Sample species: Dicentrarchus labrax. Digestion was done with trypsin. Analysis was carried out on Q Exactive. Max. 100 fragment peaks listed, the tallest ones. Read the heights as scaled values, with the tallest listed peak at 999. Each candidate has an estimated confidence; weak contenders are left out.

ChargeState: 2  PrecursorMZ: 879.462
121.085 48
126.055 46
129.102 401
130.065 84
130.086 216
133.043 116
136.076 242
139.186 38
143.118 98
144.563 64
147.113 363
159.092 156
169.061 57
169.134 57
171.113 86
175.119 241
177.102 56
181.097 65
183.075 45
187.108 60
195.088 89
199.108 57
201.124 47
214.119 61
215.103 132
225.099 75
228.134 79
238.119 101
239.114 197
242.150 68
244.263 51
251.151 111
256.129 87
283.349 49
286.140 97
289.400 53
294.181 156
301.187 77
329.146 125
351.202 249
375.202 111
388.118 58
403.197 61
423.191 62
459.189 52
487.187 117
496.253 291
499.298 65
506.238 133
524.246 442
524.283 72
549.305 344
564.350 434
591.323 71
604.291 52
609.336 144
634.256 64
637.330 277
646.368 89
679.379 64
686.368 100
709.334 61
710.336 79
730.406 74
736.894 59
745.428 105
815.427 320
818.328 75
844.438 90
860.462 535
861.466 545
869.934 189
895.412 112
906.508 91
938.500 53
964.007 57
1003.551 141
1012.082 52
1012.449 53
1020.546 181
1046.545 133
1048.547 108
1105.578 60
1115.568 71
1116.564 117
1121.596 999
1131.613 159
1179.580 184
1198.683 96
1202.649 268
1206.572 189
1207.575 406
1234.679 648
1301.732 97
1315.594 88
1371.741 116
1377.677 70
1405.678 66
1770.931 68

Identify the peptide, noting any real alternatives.
GLDTHITNNLDYIIR
Assignment confidence: 99%

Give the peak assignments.
136.08 = imm(Y), 143.12 = a2+, 171.11 = b2+, 175.12 = y1+, 286.14 = b3+, 496.25 = a5+, 506.24 = b5-H2O+, 524.25 = b5+, 564.35 = y4+, 609.34 = y10-NH3++, 637.33 = b6+, 679.38 = y5+, 686.37 = y11++, 736.89 = y12++, 906.51 = y7+, 1020.55 = y8+, 1121.60 = y9+, 1234.68 = y10+, 1371.74 = y11+
Probable second peptide in the scan: RTIQFVDWC(+57.02)PTGFK (2+, m/z 877.94): 147.11 = y1+, 294.18 = y2+, 351.20 = y3+, 499.30 = b4+, 549.31 = y5+, 646.37 = b5+, 709.33 = y6+, 860.46 = b7+, 895.41 = y7+, 1046.55 = b8+, 1206.57 = b9+